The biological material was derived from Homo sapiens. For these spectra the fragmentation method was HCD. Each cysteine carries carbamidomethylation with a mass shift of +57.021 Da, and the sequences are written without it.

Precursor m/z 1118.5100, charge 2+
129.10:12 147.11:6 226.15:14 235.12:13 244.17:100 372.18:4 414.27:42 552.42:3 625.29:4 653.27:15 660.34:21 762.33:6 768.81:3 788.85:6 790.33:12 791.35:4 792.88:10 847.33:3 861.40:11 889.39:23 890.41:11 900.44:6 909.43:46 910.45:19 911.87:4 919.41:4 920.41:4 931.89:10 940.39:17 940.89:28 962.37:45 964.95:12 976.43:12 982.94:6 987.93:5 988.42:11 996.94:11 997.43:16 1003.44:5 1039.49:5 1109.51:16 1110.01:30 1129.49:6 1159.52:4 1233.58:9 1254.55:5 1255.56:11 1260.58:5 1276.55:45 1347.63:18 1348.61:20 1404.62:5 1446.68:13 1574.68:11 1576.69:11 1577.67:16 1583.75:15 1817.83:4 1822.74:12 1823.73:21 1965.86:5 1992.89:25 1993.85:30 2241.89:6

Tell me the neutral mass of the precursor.
The value is 2235.005 Da, the product of (m/z − 1.00728) and 2.

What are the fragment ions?
m/z 147.11: y1 +K
m/z 244.17: y2 +P
m/z 414.27: y4 +GL
m/z 660.34: y6 +MD
m/z 919.41: y9 +SGD
m/z 976.43: y10 +G
m/z 1233.58: y13 +GSL
m/z 1347.63: y14 +N
m/z 1446.68: y15 +V
m/z 1583.75: y16 +H
m/z 1817.83: y18 +PH
m/z 909.43: y18^2
m/z 1039.49: y20^2 +ME
m/z 653.27: b6
m/z 790.33: b7 +H
m/z 889.39: b8 +V
m/z 1003.44: b9 +N
m/z 1260.58: b12 +GSL
m/z 1404.62: b14 +GS
m/z 1576.69: b16 +GD
m/z 788.85: b16^2
m/z 1822.74: b18 +MD
m/z 911.87: b18^2
m/z 940.39: b19^2 +G
m/z 1992.89: b20 +L
m/z 996.94: b20^2
m/z 129.10: y1-H2O
m/z 226.15: y2-H2O
m/z 1159.52: y12-NH3
m/z 900.44: y18-H2O^2
m/z 964.95: y19-H2O^2
m/z 1129.49: b11-H2O
m/z 931.89: b19-NH3^2
m/z 987.93: b20-H2O^2
m/z 988.42: b20-NH3^2
m/z 762.33: a7
m/z 861.40: a8
m/z 1109.51: p-H2O^2
m/z 1110.01: p-NH3^2
m/z 235.12: PH internal
m/z 372.18: PHH internal
m/z 920.41: y9 13C
m/z 940.89: b19^2 13C
m/z 997.43: b20^2 13C
m/z 1823.73: b18 13C

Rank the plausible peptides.
SAMEPHHVNGSLGSGDMDGLPK
Conf.: secure
Next best: n/a

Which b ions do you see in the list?
b6, b7, b8, b9, b12, b14, b16, b18, b19 and b20.